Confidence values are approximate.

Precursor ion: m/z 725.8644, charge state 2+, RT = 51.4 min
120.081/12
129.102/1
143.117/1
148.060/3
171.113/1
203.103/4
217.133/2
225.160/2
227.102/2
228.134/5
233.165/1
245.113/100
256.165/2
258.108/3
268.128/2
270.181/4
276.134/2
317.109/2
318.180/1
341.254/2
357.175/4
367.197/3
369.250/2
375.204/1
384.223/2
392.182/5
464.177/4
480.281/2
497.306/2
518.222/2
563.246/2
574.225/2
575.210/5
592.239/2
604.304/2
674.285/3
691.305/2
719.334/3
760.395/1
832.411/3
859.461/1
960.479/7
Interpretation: IGVVQFSNDVFPE (prob. 99%)
Elemental formula: C67H99N15O21; Theoretical neutral mass: 1449.7140 Da; Error: +0.2 ppm; Bonds covered: 8 of 12; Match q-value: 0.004; Protein's organism: Mus musculus; Order not shown by the fragments: I1-G2, F6-D9
Peak identities: {"120.081": "immonium F", "143.117": "a2", "148.060": "y1", "171.113": "b2", "227.102": "y2-H2O", "228.134": "int VQ", "245.113": "y2", "256.165": "int GVV", "270.181": "b3", "276.134": "int QF", "317.109": "int SND", "341.254": "a4", "369.250": "b4", "375.204": "int VQF", "384.223": "int GVVQ", "392.182": "y3", "464.177": "int FSND", "480.281": "b5-NH3", "497.306": "b5", "960.479": "b9"}

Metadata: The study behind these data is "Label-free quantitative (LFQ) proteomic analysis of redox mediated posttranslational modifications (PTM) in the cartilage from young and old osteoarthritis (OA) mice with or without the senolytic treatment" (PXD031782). Sample from Mus musculus. Sample details: strain: C57BL/6; material: knee joint cartilage; health: osteoarthritis (anterior cruciate ligament transection). The peptides result from digestion with trypsin. Acquisition was done on Q Exactive HF.